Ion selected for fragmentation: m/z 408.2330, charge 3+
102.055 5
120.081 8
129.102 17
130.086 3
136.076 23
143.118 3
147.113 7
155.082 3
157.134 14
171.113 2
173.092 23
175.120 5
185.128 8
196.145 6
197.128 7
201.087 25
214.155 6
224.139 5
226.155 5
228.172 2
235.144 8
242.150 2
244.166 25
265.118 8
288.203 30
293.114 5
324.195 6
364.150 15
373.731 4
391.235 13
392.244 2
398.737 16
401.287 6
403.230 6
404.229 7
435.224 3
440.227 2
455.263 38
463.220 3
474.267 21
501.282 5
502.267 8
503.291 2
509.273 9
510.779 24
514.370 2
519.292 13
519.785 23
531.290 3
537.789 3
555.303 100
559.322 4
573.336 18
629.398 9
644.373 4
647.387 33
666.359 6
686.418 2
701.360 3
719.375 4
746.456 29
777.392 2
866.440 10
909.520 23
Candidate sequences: {"IAEYVKQFPK": 0.99}
Mods: none
Formula: C59H91N13O15
Precursor mass error: +1.2 ppm
Backbone bonds with an ion: 9 of 9
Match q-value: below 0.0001
Protein's organism: Akkermansia muciniphila
Neutral mass: 1221.677 Da
Residues the ladder does not order: none
Assignments:
147.113	y1
244.166	y2
391.235	y3
519.292	y4
647.387	y5
324.195	y5(2+)
746.456	y6
373.731	y6(2+)
909.520	y7
455.263	y7(2+)
519.785	y8(2+)
555.303	y9(2+)
185.128	b2
129.102	y1-18
130.086	y1-17
226.155	y2-18
501.282	y4-18
502.267	y4-17
510.779	y8-18(2+)
157.134	a2
173.092	int(AE-28)
201.087	int(AE)
228.172	int(VK)
265.118	int(EY-28)
293.114	int(EY)
364.150	int(AEY)
404.229	int(KQF)
463.220	int(AEYV)
102.055	E immonium
120.081	F immonium
136.076	Y immonium

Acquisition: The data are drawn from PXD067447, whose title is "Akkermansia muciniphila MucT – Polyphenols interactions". This sample is of Akkermansia muciniphila ATCC BAA-835 origin. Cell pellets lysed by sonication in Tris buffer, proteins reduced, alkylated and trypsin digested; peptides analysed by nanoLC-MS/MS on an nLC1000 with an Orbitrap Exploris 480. The digest was prepared with trypsin. Which instrument and fragmentation? Orbitrap Exploris 480 and HCD.